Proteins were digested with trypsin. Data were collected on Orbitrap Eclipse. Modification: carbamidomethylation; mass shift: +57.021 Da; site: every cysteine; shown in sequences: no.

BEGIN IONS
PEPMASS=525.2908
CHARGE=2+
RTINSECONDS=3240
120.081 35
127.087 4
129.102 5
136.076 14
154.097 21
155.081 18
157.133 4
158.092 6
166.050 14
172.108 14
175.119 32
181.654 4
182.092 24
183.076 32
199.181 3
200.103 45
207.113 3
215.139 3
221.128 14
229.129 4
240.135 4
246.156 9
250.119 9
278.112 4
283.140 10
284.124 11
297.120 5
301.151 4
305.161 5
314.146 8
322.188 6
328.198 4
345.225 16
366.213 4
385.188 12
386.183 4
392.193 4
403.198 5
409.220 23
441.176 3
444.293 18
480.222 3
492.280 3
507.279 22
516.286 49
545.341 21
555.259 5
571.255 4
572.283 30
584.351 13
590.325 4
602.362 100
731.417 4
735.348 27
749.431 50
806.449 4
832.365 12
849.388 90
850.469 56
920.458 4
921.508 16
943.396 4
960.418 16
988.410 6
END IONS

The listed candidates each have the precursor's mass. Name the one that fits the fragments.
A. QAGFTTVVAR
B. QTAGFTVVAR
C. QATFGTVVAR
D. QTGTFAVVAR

The peptide is QATFGTVVAR (C).

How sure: 99%
Fragment assignments: {"imm. F": 120.081, "y1-NH3+": 158.092, "a2+": 172.108, "y1+": 175.119, "b2-H2O+": 182.092, "b2-NH3+": 183.076, "b2+": 200.103, "y2-NH3+": 229.129, "y2+": 246.156, "b3-H2O+": 283.140, "b3-NH3+": 284.124, "b3+": 301.151, "y3-NH3+": 328.198, "y3+": 345.225, "y7-H2O++": 366.213, "y4+": 444.293, "parent-H2O++": 516.286, "y5+": 545.341, "y6-H2O+": 584.351, "y6+": 602.362, "y7-H2O+": 731.417, "y7+": 749.431, "y9+": 921.508}
Probably co-isolated: AQNYYSFR (2+, m/z 524.75): b3+ 314.146, y2+ 322.188, y3+ 409.220, y4+ 572.283, y5+ 735.348, y6+ 849.388